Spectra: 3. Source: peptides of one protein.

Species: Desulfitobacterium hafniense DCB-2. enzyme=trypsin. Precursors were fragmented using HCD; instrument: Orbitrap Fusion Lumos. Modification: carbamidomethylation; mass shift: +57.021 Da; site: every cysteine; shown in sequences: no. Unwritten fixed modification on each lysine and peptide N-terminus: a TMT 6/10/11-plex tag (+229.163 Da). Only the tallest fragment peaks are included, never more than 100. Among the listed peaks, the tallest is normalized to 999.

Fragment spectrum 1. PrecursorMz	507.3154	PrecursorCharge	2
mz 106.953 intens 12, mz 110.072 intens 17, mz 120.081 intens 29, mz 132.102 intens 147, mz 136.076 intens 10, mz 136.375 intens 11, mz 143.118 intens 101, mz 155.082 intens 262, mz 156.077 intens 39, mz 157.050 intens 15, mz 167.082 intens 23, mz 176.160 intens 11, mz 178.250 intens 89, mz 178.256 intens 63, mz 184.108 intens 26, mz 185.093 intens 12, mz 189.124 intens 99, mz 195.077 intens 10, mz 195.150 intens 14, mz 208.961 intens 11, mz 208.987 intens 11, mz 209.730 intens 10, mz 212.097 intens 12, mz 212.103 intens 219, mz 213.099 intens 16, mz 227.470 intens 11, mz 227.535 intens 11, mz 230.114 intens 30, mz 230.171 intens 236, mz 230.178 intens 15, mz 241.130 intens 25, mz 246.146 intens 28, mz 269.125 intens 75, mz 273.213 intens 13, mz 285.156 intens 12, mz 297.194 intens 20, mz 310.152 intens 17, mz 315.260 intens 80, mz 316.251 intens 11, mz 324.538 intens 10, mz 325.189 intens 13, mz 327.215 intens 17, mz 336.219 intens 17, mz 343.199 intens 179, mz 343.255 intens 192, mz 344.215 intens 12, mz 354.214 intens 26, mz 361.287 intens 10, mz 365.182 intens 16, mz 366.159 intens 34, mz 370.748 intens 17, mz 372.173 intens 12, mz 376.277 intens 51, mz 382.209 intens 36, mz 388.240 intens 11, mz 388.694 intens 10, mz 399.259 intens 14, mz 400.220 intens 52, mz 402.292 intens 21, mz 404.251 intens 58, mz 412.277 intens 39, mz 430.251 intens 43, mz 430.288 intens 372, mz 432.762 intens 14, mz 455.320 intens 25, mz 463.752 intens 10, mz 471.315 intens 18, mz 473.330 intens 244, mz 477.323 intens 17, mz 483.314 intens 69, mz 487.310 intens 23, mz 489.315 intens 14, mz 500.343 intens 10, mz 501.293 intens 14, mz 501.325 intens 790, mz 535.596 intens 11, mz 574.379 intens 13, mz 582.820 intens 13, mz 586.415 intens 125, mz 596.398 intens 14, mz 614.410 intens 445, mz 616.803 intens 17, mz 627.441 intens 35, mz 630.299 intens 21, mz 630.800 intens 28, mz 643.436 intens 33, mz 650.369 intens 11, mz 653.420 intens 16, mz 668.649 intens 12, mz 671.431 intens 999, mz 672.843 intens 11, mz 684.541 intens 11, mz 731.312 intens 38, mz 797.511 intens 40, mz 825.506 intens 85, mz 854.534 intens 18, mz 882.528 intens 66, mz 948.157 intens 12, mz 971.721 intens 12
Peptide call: LSALGPGGL [0.99]
Peak labels:
- 132.102: y1
- 155.082: int(GP)
- 189.124: y2
- 212.103: int(GPG)
- 230.171: intact tag
- 246.146: y3
- 269.125: int(GPGG)
- 315.260: a1
- 325.189: y4-H2O
- 343.199: y4
- 343.255: b1
- 400.220: y5
- 402.292: a2
- 412.277: b2-H2O
- 430.288: b2
- 473.330: a3
- 483.314: b3-H2O
- 501.325: b3
- 586.415: a4
- 596.398: b4-H2O
- 614.410: b4
- 643.436: a5
- 653.420: b5-H2O
- 671.431: b5
- 797.511: a7
- 825.506: b7
- 854.534: a8
- 882.528: b8

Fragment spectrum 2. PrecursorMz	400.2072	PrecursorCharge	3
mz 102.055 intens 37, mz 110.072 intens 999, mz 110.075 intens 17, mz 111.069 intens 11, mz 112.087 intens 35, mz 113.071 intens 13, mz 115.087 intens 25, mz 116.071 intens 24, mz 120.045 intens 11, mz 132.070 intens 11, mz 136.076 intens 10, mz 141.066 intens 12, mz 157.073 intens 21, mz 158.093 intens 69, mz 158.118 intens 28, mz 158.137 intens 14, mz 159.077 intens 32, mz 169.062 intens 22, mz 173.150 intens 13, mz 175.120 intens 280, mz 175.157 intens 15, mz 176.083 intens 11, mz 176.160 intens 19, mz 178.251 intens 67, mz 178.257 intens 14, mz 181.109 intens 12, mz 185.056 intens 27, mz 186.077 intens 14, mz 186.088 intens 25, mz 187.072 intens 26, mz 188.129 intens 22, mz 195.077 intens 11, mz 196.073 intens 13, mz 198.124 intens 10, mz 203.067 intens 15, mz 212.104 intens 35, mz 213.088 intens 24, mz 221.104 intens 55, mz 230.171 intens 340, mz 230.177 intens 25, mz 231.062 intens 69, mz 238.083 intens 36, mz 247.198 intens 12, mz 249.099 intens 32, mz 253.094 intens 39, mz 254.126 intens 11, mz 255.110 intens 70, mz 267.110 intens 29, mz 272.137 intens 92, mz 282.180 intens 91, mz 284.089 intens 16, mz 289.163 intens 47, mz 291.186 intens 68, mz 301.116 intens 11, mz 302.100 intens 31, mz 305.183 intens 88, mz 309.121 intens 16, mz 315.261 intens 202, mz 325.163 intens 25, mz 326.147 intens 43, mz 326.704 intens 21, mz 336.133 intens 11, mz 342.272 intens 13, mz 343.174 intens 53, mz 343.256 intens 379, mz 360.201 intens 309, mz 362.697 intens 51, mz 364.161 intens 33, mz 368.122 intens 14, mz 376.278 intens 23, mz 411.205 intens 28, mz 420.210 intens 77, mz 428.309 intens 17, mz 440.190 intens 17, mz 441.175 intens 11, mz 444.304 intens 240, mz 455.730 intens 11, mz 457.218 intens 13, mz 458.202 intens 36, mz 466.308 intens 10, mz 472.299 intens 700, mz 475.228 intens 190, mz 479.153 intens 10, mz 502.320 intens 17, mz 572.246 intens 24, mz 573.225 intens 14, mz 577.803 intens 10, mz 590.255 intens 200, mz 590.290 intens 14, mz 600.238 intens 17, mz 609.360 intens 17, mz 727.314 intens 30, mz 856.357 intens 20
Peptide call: LEHDDANR [0.99]
Peak labels:
- 102.055: immonium E
- 110.072: immonium H
- 112.087: immonium R-NH3
- 158.093: y1-NH3
- 159.077: int(DA-CO)
- 175.120: y1
- 186.088: int(AN)
- 187.072: int(DA)
- 203.067: int(DD-CO)
- 230.171: intact tag
- 231.062: int(DD)
- 249.099: int(EH-H2O)
- 253.094: int(HD)
- 267.110: int(EH)
- 272.137: y2-NH3
- 289.163: y2
- 301.116: int(DAN)
- 302.100: int(DDA)
- 305.183: b3^2
- 315.261: a1
- 343.174: y3-NH3
- 343.256: b1
- 360.201: y3
- 362.697: b4^2
- 364.161: y6^2
- 368.122: int(HDD)
- 411.205: b5-H2O^2
- 420.210: b5^2
- 444.304: a2
- 455.730: b6^2
- 457.218: y4-H2O
- 458.202: y4-NH3
- 472.299: b2
- 475.228: y4
- 572.246: y5-H2O
- 573.225: y5-NH3
- 590.255: y5
- 609.360: b3
- 727.314: y6
- 856.357: y7

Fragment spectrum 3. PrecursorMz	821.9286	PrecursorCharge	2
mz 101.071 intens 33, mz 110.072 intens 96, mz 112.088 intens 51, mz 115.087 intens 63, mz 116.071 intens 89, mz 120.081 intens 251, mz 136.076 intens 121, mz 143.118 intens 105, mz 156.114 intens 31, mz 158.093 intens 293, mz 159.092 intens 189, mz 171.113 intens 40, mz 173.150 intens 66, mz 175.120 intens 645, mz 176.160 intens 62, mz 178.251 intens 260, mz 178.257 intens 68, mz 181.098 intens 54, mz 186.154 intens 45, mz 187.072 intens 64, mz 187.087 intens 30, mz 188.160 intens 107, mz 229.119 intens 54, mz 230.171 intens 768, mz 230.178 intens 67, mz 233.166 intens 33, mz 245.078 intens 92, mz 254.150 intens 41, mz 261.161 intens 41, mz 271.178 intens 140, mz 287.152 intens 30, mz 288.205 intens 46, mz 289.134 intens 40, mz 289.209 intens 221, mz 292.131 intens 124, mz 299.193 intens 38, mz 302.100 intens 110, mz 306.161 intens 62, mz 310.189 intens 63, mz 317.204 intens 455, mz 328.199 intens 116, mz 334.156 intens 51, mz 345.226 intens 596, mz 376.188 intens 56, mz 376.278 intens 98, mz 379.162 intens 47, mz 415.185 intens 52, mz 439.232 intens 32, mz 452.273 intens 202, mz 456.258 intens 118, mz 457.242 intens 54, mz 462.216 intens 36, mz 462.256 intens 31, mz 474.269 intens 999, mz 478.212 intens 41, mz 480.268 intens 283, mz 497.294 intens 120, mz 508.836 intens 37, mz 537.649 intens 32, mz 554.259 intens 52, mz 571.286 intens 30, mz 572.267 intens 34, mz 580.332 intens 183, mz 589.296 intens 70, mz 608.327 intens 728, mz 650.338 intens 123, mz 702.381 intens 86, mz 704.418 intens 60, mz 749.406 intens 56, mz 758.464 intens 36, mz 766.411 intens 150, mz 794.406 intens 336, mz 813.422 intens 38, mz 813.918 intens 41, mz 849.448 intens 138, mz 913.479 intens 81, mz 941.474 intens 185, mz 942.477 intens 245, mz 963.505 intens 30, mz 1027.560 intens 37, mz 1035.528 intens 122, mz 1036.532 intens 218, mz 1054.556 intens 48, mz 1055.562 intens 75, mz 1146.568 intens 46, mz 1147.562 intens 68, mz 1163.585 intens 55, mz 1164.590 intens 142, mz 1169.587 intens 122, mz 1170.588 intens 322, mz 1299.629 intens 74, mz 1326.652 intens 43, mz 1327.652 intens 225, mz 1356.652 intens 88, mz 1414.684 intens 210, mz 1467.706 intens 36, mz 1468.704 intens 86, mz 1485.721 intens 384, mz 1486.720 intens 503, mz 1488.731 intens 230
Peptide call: SYQWFLDEGLR [0.99]
Peak labels:
- 101.071: immonium Q
- 112.088: immonium R-NH3
- 120.081: immonium F
- 136.076: immonium Y
- 143.118: int(GL-CO)
- 158.093: y1-NH3
- 159.092: immonium W
- 171.113: int(GL)
- 175.120: y1
- 187.072: int(EG)
- 229.119: int(LD)
- 230.171: intact tag
- 233.166: int(FL-CO)
- 245.078: int(DE)
- 261.161: int(FL)
- 271.178: y2-NH3
- 288.205: y2
- 289.209: a1
- 292.131: int(YQ)
- 302.100: int(DEG)
- 306.161: int(WF-CO)
- 317.204: b1
- 328.199: y3-NH3
- 334.156: int(WF)
- 345.226: y3
- 376.188: int(FLD)
- 415.185: int(LDEG)
- 452.273: a2
- 456.258: y4-H2O
- 457.242: y4-NH3
- 462.216: int(QWF)
- 462.256: b2-H2O
- 474.269: y4
- 478.212: int(YQW)
- 480.268: b2
- 571.286: y5-H2O
- 572.267: y5-NH3
- 580.332: a3
- 589.296: y5
- 608.327: b3
- 702.381: y6
- 766.411: a4
- 794.406: b4
- 813.422: prec-NH3^2
- 813.918: prec-NH3^2 M+1
- 849.448: y7
- 913.479: a5
- 941.474: b5
- 1035.528: y8
- 1054.556: b6
- 1146.568: y9-NH3
- 1163.585: y9
- 1169.587: b7
- 1326.652: y10

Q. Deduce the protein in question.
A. DNA-directed RNA polymerase subunit beta (rpoB, B8G1V8).

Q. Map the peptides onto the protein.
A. SYQWFLDEGLR (34-44), LSALGPGGL (398-406), LEHDDANR (539-546).

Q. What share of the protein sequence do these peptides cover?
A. A total of 28 of 1115 residues (3%).